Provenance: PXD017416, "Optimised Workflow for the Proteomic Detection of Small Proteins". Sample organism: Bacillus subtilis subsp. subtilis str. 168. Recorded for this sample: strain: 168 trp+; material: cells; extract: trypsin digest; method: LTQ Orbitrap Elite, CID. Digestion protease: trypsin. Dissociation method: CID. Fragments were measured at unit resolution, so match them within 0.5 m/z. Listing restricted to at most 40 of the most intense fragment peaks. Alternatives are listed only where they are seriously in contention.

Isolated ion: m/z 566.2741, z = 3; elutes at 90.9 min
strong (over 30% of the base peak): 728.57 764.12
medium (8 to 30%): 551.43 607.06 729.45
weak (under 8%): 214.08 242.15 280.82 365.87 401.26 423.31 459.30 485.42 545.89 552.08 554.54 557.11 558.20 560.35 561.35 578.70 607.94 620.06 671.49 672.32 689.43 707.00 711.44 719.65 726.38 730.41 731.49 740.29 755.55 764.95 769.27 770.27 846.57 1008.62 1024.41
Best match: [+57.0215]-LANEGFYDGLTFHR
Certainty: 0.85
Other candidates: none
Elemental formula: C77H109N21O23
Precursor mass error: -0.0 ppm
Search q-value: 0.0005
Residues whose order the peaks leave open: N3-E4, G5-D8, G9-T11, F12-R14
Explained peaks:
* 459.30 = y3
* 365.87 = y6^2
* 607.06 = y10^2
* 728.57 = y12^2
* 764.12 = y13^2
* 242.15 = b2